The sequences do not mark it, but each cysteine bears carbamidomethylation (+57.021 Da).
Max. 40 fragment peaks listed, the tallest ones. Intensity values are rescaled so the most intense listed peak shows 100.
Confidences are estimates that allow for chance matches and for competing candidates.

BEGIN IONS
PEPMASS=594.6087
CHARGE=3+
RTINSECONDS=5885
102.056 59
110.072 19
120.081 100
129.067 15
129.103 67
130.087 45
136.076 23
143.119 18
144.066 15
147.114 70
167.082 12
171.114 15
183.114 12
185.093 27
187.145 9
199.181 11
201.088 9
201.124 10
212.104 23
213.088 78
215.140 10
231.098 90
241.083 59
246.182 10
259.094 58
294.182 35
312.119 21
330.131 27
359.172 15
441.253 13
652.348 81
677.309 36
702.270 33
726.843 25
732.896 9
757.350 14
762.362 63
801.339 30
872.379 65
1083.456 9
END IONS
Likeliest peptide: [Acetyl]-SEAVADREDDPNFFK
Probability: 99%
Chemical formula: C77H112N20O29; Error: +7.8 ppm; Bond coverage: 7 of 14; Measured neutral mass: 1780.804 Da
Labelled peaks:
y1	147.114
y2	294.182
y3	441.253
y5	652.348
y11²⁺	677.309
y12²⁺	726.843
y13²⁺	762.362
b2	259.094
b3	330.131
y1-H2O	129.103
y1-NH3	130.087
b2-H2O	241.083
b3-H2O	312.119
a1	102.056
a2	231.098
int(AV-CO)	143.119
int(AV)	171.114
int(DP-CO)	185.093
int(EA)	201.088
int(PN)	212.104
int(DP)	213.088
int(PNF)	359.172
imm. F	120.081

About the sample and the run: Species of origin: Homo sapiens. Note that fragmentation was by HCD.